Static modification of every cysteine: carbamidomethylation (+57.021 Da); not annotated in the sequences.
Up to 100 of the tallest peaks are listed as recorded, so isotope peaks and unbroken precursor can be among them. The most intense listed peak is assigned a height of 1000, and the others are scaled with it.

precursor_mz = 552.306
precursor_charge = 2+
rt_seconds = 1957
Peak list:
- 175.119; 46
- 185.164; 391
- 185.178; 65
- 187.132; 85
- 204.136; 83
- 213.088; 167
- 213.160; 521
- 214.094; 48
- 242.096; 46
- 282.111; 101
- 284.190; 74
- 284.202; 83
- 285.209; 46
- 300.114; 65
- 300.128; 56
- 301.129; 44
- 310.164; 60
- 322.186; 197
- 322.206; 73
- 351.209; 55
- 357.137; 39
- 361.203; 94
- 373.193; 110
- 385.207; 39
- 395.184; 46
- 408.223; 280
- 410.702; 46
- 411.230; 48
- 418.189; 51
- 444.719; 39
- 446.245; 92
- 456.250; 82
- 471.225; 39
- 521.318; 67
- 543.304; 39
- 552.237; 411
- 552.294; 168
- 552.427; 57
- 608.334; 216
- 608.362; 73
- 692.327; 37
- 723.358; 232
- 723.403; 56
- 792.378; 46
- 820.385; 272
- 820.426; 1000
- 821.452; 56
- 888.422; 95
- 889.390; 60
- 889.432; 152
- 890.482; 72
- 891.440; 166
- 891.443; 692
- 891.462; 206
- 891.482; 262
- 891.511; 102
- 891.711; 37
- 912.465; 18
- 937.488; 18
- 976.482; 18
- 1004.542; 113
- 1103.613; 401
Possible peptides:
- VIAPDSIGFGK, 0.99
Mods: none
Formula: C51H82N12O15
Theoretical neutral mass: 1102.6023 Da
Backbone bonds with an ion: 9 of 10
Protein match: Transforming growth factor beta receptor type 3 (Tgfbr3, O88393)
Position in protein: 296-306
Protein's organism: Mus musculus
Stretches of unproven order: G10-K11
Annotation:
y2	204.136
y3	351.209
y4	408.223
y5	521.318
y6	608.334
y7	723.358
y8	820.426
y9	891.462
y10	1004.542
b2	213.160
b3	284.202
a2	185.164
precursor-H2O++	543.304
precursor	1103.613
internal PD	213.088
internal PD isotope	214.094

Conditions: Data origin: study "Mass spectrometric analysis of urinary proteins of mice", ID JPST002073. The biological source of the sample is Mus musculus. Conditions of this sample: material: urine. The peptides come from proteins digested with trypsin. Mass spectrometer: TripleTOF 5600.